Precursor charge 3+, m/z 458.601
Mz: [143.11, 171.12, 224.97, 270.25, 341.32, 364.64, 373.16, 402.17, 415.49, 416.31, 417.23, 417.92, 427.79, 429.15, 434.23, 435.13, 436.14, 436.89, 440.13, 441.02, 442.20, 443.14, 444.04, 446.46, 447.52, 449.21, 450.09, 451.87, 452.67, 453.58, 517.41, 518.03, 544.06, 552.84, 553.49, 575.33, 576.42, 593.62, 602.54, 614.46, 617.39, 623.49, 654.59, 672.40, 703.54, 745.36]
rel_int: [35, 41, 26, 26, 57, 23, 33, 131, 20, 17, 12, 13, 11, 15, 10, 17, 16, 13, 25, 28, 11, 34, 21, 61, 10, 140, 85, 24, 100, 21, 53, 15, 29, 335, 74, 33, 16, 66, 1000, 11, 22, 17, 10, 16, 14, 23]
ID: GIVANLHAEKPPK (tentative); GLVANLHAEKPPK (tentative)
Measured neutral mass: 1372.781 Da
Peak assignments (first sequence): 143.11 [a2], 270.25 [b3], 402.17 [y11^3], 452.67 [prec-H2O^3], 552.84 [y10^2], 602.54 [y11^2]

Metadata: Experimental condition: organism: Glycine max. The peptides result from digestion with trypsin. Run on LTQ Orbitrap. Expect fragment mass errors of up to 0.5 m/z.